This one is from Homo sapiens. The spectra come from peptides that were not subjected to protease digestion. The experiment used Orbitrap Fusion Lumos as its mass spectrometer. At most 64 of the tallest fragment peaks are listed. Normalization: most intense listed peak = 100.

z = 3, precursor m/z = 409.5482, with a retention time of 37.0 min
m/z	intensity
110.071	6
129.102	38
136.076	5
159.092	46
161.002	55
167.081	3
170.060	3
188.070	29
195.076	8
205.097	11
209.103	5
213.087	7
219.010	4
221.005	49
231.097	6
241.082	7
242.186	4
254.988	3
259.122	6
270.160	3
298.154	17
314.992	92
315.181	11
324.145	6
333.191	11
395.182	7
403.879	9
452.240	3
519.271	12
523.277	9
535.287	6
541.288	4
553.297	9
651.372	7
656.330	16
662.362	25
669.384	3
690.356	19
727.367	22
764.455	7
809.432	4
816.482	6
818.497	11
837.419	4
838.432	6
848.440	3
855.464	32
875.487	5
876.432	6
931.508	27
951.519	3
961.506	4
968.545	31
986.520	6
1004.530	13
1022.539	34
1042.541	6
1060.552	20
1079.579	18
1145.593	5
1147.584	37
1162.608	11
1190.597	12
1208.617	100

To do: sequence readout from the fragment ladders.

The precursor is at m/z 409.5482, its charge is 3+, and its neutral mass is 1225.623 Da.

For the y series, read from the C-terminus and start from water plus a proton (19.018):
y1 205.097: +186.079 = W
y2 333.191: +128.094 = K
y3 519.271: +186.080 = W
y4 656.330: +137.059 = H
y5 727.367: +71.037 = A
y6 855.464: +128.097 = K
y7 968.545: +113.081 = L/I
Remaining mass between the last y ion and MH+: 258.09 = a gap consistent with E + E

So far the sequence reads <258.09>LKAHWKW, with masses in place of the unread parts. I and L are not distinguished.

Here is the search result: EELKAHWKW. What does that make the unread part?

- EE: calculated 258.085, observed 258.09
The peptide's calculated mass is 1225.624 Da.

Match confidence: confident, 99%
Peak annotations:
205.097	y1 +W
333.191	y2 +K
519.271	y3 +W
656.330	y4 +H
727.367	y5 +A
855.464	y6 +K
968.545	y7 +L
1022.539	b8
315.181	y2-18
838.432	y6-17
951.519	y7-17
1079.579	y8-18
241.082	b2-18
553.297	b5-18
690.356	b6-18
876.432	b7-18
1004.530	b8-18
231.097	a2
395.182	int. AHW
452.240	int. HWK
523.277	int. KAHW
110.071	H immonium
159.092	W immonium